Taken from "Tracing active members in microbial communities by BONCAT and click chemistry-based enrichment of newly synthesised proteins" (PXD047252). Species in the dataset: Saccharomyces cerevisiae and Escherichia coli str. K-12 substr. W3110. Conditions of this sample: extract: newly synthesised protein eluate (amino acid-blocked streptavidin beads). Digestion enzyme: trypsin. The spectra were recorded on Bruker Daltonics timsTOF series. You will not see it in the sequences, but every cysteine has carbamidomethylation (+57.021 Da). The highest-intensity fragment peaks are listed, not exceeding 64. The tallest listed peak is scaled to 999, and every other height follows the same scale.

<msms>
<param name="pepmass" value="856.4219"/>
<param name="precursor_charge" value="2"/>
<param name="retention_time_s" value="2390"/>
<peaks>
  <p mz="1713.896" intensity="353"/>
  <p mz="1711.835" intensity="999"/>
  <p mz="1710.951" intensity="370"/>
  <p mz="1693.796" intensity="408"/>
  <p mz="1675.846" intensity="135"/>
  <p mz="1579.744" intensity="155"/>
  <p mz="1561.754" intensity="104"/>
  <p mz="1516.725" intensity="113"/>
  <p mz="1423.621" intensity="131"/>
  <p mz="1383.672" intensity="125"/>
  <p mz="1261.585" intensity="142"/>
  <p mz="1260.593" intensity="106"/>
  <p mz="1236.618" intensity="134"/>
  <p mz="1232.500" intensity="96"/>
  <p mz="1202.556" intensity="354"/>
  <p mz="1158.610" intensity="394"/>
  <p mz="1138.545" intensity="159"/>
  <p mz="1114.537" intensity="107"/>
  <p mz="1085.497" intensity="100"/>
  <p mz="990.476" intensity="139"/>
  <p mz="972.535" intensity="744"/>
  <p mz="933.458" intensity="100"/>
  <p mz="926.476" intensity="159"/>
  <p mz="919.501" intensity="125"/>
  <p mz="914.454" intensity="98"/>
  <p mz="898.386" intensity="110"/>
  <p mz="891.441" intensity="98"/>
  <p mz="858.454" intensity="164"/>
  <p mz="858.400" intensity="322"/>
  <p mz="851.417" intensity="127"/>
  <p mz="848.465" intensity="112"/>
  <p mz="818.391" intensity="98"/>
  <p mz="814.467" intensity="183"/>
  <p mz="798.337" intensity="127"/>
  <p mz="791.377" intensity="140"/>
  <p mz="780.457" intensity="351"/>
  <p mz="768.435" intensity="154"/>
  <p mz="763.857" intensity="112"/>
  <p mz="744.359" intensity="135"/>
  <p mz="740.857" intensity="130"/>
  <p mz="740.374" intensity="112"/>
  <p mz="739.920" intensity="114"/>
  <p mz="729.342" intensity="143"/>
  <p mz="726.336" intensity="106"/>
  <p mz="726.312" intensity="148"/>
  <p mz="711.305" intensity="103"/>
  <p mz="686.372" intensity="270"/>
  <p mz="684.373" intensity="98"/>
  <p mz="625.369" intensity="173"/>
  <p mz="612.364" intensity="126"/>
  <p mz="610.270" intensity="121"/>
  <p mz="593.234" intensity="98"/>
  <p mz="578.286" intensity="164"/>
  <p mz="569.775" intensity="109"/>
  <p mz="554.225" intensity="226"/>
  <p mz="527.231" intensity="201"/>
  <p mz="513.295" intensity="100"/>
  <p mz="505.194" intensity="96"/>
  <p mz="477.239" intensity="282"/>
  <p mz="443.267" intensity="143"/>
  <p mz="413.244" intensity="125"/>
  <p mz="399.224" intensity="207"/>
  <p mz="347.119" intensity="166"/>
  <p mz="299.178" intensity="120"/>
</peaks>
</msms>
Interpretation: AFDGYWGTKPQIDTL, favoured, 75%; alternatively other, outside chance, 25%
Neutral mass: 1710.829 Da
Assigned peaks:
686.372	y6
814.467	y7
972.535	y9
1158.610	y10
554.225	b5
399.224	y7-NH3^2+
1711.835	parent